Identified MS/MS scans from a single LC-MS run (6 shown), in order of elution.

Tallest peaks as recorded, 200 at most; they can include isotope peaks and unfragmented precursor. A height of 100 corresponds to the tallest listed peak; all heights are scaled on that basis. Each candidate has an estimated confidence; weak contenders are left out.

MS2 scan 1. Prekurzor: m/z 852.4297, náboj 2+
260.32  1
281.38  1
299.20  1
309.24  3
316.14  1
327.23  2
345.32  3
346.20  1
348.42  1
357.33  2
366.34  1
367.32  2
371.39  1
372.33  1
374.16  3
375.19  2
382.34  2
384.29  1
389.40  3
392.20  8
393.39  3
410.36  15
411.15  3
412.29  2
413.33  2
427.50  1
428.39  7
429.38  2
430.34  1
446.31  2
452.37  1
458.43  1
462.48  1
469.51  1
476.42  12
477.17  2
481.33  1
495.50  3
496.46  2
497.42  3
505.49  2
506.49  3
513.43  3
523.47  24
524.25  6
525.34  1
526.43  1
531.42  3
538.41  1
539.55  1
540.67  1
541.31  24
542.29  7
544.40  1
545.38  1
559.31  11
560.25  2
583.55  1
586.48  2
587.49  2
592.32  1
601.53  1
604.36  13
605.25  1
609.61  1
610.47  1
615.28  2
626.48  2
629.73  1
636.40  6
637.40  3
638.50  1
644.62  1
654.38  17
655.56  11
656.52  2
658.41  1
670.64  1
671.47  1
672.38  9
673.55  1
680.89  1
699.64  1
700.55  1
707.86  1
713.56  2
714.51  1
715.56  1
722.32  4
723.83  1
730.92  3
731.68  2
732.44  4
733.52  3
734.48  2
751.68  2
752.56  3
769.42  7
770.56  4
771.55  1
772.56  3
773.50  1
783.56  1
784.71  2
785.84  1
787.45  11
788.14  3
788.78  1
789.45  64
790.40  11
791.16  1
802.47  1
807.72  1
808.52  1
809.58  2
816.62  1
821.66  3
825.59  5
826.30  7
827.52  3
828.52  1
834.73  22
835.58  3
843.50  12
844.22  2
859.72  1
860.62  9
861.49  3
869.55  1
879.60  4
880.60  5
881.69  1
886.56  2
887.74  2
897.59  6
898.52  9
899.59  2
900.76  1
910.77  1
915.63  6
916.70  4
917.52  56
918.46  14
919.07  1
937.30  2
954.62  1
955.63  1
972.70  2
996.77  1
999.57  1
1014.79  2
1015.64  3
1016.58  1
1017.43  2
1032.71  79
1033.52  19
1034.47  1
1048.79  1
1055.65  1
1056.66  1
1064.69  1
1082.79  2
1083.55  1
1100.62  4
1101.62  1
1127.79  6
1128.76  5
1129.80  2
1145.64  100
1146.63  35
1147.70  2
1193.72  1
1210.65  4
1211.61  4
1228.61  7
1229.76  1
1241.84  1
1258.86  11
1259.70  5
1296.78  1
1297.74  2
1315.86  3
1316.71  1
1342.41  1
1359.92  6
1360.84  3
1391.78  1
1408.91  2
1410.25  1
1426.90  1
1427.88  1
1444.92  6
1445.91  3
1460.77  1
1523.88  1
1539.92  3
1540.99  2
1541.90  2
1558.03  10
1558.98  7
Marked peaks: 389.40 [y3+ +EIK]; 476.42 [y4+ +S]; 604.36 [y5+ +Q]; 732.44 [y6+ +Q]; 789.45 [y7+ +G]; 860.62 [y8+ +A]; 917.52 [y9+ +G]; 1032.71 [y10+ +D]; 1145.64 [y11+ +I]; 1258.86 [y12+ +I]; 730.92 [y14++ +TT]; 345.32 [b3+ +ENT]; 446.31 [b4+ +T]; 559.31 [b5+ +I]; 672.38 [b6+ +I]; 787.45 [b7+ +D]; 915.63 [b9+ +GA]; 1100.62 [b11+ +GQ]; 1228.61 [b12+ +Q]; 327.23 [b3-H2O+]; 541.31 [b5-H2O+]; 654.38 [b6-H2O+]; 769.42 [b7-H2O+]; 898.52 [b9-NH3+]; 1210.65 [b12-H2O+]; 531.42 [a5+]; 560.25 [b5+ iso1]; 605.25 [y5+ iso1]; 673.55 [b6+ iso1]; 733.52 [y6+ iso1]; 790.40 [y7+ iso1]; 861.49 [y8+ iso1]; 899.59 [b9-NH3+ iso1]; 916.70 [b9+ iso1]; 918.46 [y9+ iso1]; 1033.52 [y10+ iso1]; 1101.62 [b11+ iso1]; 1146.63 [y11+ iso1]; 1229.76 [b12+ iso1]; 1259.70 [y12+ iso1]
Sequence: ENTTIIDGAGQQSEIK [high, 99%]
Formula: C70H118N20O29 | Error: +4.4 ppm

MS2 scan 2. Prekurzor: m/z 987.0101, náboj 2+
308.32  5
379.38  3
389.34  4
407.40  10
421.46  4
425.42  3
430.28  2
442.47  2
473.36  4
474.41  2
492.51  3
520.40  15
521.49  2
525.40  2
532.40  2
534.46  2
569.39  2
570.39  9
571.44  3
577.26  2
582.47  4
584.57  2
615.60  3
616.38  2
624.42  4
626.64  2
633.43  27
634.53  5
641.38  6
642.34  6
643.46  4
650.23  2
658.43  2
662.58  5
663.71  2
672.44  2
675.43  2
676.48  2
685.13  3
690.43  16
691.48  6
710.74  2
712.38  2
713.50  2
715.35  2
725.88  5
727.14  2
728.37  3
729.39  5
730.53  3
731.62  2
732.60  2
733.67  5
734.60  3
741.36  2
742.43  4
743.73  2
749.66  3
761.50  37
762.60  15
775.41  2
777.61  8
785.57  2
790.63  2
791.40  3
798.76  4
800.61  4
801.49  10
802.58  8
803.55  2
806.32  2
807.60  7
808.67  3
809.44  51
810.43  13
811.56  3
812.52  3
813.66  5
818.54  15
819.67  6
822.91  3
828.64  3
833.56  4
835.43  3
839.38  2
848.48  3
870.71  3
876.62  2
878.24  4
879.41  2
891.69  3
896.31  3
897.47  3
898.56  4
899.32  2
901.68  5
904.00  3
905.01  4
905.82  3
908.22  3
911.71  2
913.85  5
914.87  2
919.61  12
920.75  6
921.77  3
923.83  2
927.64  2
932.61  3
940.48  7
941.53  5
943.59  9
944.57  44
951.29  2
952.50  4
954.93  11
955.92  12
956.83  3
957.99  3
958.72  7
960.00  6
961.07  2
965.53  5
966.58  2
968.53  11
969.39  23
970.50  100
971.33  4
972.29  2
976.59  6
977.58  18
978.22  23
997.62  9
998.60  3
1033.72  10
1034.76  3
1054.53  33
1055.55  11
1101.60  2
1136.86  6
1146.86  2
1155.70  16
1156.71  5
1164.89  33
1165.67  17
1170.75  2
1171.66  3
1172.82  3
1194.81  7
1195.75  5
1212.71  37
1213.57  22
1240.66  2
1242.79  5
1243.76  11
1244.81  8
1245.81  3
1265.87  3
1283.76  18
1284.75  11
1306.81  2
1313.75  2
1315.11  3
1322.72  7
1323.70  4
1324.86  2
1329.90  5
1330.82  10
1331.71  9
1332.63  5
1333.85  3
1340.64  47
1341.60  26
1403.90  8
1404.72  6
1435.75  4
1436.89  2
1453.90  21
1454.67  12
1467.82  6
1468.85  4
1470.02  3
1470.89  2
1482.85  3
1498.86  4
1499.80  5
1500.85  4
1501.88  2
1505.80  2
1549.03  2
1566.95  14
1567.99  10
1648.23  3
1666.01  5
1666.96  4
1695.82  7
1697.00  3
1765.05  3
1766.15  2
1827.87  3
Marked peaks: 570.39 [y4+]; 641.38 [y5+ +A]; 712.38 [y6+ +A]; 809.44 [y7+ +P]; 940.48 [y8+ +M]; 997.62 [y9+ +G]; 1054.53 [y10+ +G]; 1155.70 [y11+ +T]; 1212.71 [y12+ +G]; 1283.76 [y13+ +A]; 1340.64 [y14+ +G]; 1453.90 [y15+ +L]; 1765.05 [y18+ +VVI]; 308.32 [b3+ +AHV]; 520.40 [b5+ +VI]; 633.43 [b6+ +L]; 690.43 [b7+ +G]; 761.50 [b8+ +A]; 818.54 [b9+ +G]; 919.61 [b10+ +T]; 976.59 [b11+ +G]; 1033.72 [b12+ +G]; 1164.89 [b13+ +M]; 1403.90 [b16+ +PAA]; 1695.82 [b18+ +YE]; 791.40 [y7-H2O+]; 1322.72 [y14-H2O+]; 1435.75 [y15-H2O+]; 672.44 [b7-H2O+]; 800.61 [b9-H2O+]; 901.68 [b10-H2O+]; 1243.76 [b14-H2O+]; 379.38 [a4+]; 790.63 [a9+]; 407.40 [b4+ or y3+]; 1566.95 [b17+ or y16+]; 978.22 [precursor-H2O++]; 521.49 [b5+ iso1]; 571.44 [y4+ iso1]; 634.53 [b6+ iso1]; 691.48 [b7+ iso1]; 762.60 [b8+ iso1]; 810.43 [y7+ iso1]; 819.67 [b9+ iso1]; 920.75 [b10+ iso1]; 941.53 [y8+ iso1]; 998.60 [y9+ iso1]; 1034.76 [b12+ iso1]; 1055.55 [y10+ iso1]; 1156.71 [y11+ iso1]; 1213.57 [y12+ iso1]; 1244.81 [b14-H2O+ iso1]; 1284.75 [y13+ iso1]; 1341.60 [y14+ iso1]; 1404.72 [b16+ iso1]; 1436.89 [y15-H2O+ iso1]; 1697.00 [b18+ iso1]; 1766.15 [y18+ iso1]
Sequence: AHVVILGAGTGGMPAAYEMK [high, 99%]
Formula: C87H141N23O25S2 | Error: +7.4 ppm

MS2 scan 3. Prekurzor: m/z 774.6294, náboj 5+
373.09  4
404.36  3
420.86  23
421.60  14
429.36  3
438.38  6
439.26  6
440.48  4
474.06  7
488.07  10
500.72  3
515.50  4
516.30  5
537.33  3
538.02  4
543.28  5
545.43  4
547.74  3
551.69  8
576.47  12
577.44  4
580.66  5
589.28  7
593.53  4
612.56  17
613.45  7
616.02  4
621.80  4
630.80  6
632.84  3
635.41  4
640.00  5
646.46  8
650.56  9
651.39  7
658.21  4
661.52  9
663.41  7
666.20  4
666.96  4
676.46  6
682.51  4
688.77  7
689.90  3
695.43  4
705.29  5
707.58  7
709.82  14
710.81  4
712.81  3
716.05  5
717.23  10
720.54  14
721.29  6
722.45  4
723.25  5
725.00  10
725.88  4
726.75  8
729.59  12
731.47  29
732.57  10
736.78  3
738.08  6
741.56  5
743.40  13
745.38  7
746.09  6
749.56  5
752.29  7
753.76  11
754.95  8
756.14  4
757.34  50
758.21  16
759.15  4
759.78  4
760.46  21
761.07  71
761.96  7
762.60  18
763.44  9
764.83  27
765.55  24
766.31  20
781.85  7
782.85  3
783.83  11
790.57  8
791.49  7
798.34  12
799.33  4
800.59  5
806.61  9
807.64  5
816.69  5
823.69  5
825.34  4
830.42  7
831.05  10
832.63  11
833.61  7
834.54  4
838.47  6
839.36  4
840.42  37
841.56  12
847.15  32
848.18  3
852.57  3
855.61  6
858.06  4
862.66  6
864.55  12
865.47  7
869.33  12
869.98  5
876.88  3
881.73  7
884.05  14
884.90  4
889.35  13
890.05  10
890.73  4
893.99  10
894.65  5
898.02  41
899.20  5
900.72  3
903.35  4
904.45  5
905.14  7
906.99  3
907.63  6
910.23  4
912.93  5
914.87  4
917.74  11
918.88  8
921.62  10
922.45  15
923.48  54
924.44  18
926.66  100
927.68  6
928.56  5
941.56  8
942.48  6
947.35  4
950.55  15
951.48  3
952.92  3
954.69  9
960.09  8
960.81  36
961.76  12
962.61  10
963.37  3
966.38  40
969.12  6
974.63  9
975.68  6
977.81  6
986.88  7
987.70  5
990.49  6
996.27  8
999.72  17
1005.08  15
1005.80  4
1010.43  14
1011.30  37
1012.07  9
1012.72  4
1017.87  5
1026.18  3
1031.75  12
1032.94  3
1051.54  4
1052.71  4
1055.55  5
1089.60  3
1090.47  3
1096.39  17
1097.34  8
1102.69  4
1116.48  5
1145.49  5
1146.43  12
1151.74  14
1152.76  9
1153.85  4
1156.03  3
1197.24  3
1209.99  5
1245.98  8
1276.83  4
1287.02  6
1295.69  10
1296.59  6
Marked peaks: 743.40 [y7+]; 840.42 [y8+ +P]; 420.86 [y8++]; 941.56 [y9+ +T]; 1151.74 [y11+ +PL]; 576.47 [y11++]; 960.81 [y18++]; 847.15 [y23+++]; 923.48 [y25+++ +TQ]; 974.63 [b10+]; 488.07 [b10++]; 1102.69 [b11+ +Q]; 1031.75 [b19++]; 1096.39 [b20++ +E]; 1295.69 [b24++]; 760.46 [b8-H2O+]; 841.56 [y8+ iso1]; 942.48 [y9+ iso1]; 975.68 [b10+ iso1]; 1152.76 [y11+ iso1]
Sequence: APIDKPVGPVQTQFGYHIIEVQATKPLTPPPLSAMK [high, 99%]
Formula: C179H286N44O49S | Error: +3.7 ppm

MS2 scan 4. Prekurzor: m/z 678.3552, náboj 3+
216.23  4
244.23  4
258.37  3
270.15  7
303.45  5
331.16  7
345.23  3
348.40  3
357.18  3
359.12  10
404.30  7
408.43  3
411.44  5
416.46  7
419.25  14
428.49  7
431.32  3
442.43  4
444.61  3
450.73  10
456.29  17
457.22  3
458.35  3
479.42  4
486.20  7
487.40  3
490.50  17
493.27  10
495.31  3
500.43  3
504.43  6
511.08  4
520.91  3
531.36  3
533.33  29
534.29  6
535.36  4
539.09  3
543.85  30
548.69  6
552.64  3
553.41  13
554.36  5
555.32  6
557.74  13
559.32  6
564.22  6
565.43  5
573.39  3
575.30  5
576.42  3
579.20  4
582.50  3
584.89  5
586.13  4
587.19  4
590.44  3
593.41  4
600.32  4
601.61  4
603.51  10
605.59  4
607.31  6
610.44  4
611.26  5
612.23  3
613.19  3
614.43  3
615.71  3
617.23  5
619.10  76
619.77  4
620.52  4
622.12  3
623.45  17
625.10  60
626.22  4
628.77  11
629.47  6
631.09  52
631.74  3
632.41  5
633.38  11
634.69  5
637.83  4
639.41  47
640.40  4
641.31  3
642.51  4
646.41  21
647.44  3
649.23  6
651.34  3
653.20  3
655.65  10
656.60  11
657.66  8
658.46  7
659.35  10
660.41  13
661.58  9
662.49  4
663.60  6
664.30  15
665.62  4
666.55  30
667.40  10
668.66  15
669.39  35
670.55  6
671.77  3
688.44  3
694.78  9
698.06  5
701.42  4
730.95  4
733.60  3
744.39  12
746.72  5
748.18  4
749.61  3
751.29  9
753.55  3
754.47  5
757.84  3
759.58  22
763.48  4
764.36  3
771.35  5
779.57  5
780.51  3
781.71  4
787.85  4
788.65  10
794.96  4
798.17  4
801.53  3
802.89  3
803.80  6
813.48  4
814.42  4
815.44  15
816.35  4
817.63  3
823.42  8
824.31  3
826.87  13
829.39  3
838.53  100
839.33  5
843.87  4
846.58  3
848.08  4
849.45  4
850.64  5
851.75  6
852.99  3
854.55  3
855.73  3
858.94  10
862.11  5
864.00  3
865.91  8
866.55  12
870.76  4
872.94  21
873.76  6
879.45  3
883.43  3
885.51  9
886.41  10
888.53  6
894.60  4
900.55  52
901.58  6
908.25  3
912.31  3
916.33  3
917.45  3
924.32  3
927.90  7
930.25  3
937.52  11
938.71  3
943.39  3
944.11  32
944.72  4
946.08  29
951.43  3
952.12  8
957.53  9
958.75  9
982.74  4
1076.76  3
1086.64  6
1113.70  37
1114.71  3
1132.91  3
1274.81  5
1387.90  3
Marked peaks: 404.30 [y4+]; 533.33 [y5+ +E]; 646.41 [y6+ +L]; 759.58 [y7+ +I]; 666.55 [y13++]; 788.65 [y15++ +DE]; 946.08 [y18++ +PAF]; 458.35 [b5+]; 886.41 [b9+]; 957.53 [b10+ +A]; 694.78 [b14++]; 751.29 [b15++ +L]; 944.11 [b19++]; 885.51 [b18-H2O++]; 815.44 [b8+ or b16++]; 534.29 [y5+ iso1]; 647.44 [y6+ iso1]
Sequence: AAPAFDELAASTEILETGVK [fairly high, 90%]
Formula: C90H145N21O32 | Error: +3.6 ppm

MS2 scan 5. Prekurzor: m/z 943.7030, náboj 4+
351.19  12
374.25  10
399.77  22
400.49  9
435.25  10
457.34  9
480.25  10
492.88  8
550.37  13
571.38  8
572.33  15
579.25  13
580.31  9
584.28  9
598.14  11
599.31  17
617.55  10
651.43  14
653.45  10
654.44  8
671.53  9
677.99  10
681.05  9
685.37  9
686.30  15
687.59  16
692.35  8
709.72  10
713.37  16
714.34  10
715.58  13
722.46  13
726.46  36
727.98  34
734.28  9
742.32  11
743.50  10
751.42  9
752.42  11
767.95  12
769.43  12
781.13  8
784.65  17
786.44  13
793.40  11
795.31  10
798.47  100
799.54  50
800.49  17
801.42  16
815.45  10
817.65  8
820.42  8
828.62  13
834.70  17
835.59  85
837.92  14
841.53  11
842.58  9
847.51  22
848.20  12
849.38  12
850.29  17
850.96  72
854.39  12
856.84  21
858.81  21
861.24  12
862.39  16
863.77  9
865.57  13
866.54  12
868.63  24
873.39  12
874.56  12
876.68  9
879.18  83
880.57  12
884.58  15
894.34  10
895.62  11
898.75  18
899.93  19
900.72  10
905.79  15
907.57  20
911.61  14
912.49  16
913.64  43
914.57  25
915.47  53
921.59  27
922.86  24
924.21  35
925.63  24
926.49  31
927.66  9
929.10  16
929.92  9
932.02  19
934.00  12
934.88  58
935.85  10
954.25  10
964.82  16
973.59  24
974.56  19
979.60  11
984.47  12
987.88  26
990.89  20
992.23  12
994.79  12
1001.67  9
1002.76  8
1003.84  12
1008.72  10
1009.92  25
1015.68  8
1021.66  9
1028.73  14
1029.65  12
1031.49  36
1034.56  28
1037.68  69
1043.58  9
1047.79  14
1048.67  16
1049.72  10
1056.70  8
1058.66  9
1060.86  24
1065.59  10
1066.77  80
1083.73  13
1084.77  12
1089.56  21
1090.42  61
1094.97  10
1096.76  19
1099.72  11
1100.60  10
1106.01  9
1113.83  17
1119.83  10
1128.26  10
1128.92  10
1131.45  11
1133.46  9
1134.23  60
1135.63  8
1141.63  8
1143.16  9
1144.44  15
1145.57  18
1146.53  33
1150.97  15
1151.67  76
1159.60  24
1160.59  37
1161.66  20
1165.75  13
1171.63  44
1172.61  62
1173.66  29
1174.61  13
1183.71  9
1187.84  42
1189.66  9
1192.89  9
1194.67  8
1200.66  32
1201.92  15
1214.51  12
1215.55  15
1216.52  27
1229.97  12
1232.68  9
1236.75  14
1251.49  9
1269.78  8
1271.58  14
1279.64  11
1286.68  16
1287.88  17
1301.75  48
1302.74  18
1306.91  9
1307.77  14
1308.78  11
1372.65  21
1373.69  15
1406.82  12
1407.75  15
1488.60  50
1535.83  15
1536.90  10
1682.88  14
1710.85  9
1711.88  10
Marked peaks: 572.33 [y4+]; 798.47 [y6+ +PE]; 913.64 [y7+ +D]; 1099.72 [y9+ +DA]; 1301.75 [y11+ +SD]; 1372.65 [y12+ +A]; 973.59 [y18++]; 726.46 [y20+++ +DD]; 1171.63 [y32+++]; 374.25 [b3+ +LFL]; 876.68 [b8+]; 1232.68 [b11+ +KVE]; 1200.66 [b22++]; 799.54 [y6+ iso1]; 914.57 [y7+ iso1]; 1302.74 [y11+ iso1]; 1373.69 [y12+ iso1]
Sequence: LFLMAGDQKVEHLNDDFVGGNVASDDADPEHLFR [high, 99%]
Formula: C165H247N45O55S | Error: +5.1 ppm

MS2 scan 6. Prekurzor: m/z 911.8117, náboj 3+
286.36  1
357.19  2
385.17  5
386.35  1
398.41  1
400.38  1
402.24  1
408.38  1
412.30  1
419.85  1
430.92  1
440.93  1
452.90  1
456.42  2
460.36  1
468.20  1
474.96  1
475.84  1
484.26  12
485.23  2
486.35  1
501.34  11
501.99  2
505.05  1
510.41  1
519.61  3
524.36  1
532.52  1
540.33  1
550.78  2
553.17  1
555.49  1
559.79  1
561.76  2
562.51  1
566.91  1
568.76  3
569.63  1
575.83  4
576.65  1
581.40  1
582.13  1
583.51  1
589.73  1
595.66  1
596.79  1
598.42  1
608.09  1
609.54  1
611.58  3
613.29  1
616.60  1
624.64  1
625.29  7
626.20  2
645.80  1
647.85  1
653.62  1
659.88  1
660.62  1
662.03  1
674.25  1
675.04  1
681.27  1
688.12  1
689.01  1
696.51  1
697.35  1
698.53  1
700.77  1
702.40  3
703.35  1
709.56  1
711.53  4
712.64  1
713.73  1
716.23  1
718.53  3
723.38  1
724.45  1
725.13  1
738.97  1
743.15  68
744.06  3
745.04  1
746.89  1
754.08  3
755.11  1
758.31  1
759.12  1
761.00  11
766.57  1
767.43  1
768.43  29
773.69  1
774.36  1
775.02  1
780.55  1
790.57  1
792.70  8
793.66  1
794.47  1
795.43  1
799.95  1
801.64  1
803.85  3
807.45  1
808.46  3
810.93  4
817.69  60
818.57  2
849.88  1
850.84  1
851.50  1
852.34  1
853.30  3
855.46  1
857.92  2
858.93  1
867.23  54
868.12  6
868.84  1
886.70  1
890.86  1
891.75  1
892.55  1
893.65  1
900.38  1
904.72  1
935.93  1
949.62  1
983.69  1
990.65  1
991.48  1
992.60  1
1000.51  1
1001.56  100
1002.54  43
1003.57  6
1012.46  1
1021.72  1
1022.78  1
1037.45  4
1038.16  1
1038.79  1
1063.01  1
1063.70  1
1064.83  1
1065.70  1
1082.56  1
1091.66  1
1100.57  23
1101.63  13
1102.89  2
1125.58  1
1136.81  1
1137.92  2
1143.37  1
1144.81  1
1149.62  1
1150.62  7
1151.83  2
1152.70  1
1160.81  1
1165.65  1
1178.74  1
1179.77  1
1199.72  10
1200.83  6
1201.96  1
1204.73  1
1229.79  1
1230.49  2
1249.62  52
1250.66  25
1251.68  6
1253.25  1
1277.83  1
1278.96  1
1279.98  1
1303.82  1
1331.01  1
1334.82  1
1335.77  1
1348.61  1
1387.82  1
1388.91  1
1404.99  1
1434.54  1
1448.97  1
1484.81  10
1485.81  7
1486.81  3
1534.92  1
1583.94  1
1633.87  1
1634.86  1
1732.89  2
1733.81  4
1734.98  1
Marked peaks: 1001.56 [y9+]; 501.34 [y9++]; 1100.57 [y10+ +V]; 1199.72 [y11+ +V]; 1484.81 [y14+ +PGM]; 743.15 [y14++]; 792.70 [y15++ +V]; 1037.45 [b11+]; 1150.62 [b12+ +I]; 575.83 [b12++]; 1249.62 [b13+ +V]; 625.29 [b13++]; 702.40 [b15++ +PG]; 817.69 [b17++ +MV]; 867.23 [b18++ +V]; 808.46 [b17-H2O++]; 1002.54 [y9+ iso1]; 1101.63 [y10+ iso1]; 1200.83 [y11+ iso1]; 1250.66 [b13+ iso1]; 1485.81 [y14+ iso1]
Sequence: ASAAHGGELGWIVPGMVVPPFAEAIEK [fairly high, 90%]
Formula: C126H193N31O35S | Error: +5.0 ppm

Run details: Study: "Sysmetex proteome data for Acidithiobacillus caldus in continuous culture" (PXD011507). The sample is from Acidithiobacillus caldus. Recorded for this sample: strain: DSM 8584; genome: GCF_000175575.2; setting: axenic continuous culture, 38 °C; medium: Mackintosh basal salt medium with 5 mM potassium tetrathionate, pH 2.0. Digested with trypsin. The instrument in this experiment was LTQ Orbitrap Elite; ions were fragmented by CID. MS2 resolution: low (0.5 m/z tolerance).